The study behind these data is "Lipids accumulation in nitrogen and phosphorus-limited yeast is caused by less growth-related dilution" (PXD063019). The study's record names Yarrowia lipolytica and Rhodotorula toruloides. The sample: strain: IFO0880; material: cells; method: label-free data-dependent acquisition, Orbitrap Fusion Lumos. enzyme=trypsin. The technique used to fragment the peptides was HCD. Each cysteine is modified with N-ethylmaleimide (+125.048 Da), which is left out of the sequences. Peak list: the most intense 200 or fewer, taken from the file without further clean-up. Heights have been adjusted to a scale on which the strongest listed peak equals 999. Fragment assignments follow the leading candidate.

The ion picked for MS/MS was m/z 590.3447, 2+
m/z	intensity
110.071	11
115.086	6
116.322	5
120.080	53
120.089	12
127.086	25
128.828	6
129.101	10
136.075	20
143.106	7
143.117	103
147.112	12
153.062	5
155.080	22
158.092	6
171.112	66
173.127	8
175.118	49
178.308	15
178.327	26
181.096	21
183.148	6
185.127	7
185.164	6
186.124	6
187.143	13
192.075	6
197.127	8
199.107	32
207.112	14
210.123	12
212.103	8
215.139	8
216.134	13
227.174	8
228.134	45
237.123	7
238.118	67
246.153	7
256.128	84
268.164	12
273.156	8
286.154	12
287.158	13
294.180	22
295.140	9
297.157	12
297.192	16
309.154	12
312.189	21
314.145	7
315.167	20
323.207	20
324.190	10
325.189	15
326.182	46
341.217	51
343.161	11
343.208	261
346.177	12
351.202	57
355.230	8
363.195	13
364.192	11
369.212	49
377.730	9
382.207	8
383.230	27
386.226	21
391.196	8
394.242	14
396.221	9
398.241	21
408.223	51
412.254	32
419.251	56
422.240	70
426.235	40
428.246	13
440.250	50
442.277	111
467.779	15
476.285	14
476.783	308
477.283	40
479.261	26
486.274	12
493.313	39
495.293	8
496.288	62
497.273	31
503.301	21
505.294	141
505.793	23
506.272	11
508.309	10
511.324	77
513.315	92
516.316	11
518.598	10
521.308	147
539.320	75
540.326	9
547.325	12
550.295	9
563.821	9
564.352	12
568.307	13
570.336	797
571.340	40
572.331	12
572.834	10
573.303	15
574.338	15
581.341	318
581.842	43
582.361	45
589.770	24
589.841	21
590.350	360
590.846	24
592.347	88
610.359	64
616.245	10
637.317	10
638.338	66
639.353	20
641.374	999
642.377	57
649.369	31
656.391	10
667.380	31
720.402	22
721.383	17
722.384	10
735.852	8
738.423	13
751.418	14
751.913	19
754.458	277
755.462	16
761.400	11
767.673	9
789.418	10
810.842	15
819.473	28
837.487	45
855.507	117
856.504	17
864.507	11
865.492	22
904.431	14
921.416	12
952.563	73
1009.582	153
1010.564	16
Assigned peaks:
175.118 y1
246.153 y2
343.208 y3
442.277 y4
513.315 y5
570.336 y6
641.374 y7
754.458 y8
377.730 y8++
855.507 y9
952.563 y10
476.783 y10++
1009.582 y11
505.294 y11++
171.112 b2
228.134 b3
325.189 b4
426.235 b5
539.320 b6
610.359 b7
667.380 b8
738.423 b9
837.487 b10
158.092 y1-NH3
326.182 y3-NH3
496.288 y5-NH3
419.251 y9-H2O++
467.779 y10-H2O++
210.123 b3-H2O
408.223 b5-H2O
521.308 b6-H2O
592.347 b7-H2O
649.369 b8-H2O
720.402 b9-H2O
819.473 b10-H2O
143.117 a2
297.192 a4
398.241 a5
511.324 a6
582.361 a7
581.341 p-H2O++
590.350 p++
127.086 int. GP-CO
155.080 int. GP
181.096 int. PT-H2O
185.127 int. LA
187.143 int. TL-CO
197.127 int. VP
199.107 int. PT
215.139 int. TL
238.118 int. GPT-H2O
256.128 int. GPT
268.164 int. LGP
369.212 int. LGPT
383.230 int. PTLA
440.250 int. PTLAG
477.283 y10++ 13C
505.793 y11++ 13C
540.326 b6 13C
571.340 y6 13C
581.842 p-H2O++ 13C
642.377 y7 13C
755.462 y8 13C
856.504 y9 13C
Matches: {"GLGPTLAGAVPAR": "99%"}
Modified residues: none
Elemental formula: C52H90N16O15
Mass error: -2.0 ppm
Explained intensity: 80%
Backbone bonds with an ion: 11 of 12
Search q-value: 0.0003
Neutral mass: 1178.675 Da
Order not fixed by the main ion series: G1-L2